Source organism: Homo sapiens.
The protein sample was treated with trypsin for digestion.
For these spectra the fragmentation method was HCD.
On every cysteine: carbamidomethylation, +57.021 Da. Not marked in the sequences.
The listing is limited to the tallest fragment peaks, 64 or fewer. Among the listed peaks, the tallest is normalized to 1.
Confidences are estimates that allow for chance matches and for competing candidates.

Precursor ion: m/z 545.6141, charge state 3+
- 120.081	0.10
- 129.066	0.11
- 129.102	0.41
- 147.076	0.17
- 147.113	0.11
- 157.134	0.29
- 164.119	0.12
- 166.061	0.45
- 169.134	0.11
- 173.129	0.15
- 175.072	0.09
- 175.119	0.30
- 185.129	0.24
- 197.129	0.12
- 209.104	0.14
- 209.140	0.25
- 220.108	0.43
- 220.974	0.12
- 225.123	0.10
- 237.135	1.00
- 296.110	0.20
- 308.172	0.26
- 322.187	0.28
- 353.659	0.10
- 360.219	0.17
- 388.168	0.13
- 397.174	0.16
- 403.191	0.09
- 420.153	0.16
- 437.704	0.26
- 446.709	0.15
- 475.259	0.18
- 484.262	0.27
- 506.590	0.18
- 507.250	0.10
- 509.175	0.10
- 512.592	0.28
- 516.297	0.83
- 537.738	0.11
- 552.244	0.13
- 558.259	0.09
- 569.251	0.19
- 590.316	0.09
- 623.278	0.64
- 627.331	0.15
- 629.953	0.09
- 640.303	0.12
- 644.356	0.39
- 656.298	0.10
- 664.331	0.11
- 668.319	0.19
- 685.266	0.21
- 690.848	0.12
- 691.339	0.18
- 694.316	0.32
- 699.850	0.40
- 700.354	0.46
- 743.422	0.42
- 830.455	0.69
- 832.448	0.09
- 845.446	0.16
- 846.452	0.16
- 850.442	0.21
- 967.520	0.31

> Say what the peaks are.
[(175.12, "y1 +R"), (516.30, "y4 +PML"), (644.36, "y5 +Q"), (743.42, "y6 +V"), (830.46, "y7 +S"), (967.52, "y8 +H"), (484.26, "y8++"), (664.33, "y11++ +MTQ"), (699.85, "y12++ +A"), (512.59, "y13+++ +H"), (237.14, "b2 +VH"), (308.17, "b3 +A"), (220.11, "b4++ +M"), (668.32, "b6 +TQ"), (403.19, "b7++ +H"), (446.71, "b8++ +S"), (627.33, "y5-NH3"), (475.26, "y8-H2O++"), (690.85, "y12-H2O++"), (691.34, "y12-NH3++"), (437.70, "b8-H2O++"), (209.14, "a2"), (209.10, "int. HA"), (700.35, "y12++ M+1")]

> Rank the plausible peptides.
VHAMTQHSVQPMLR - 0.99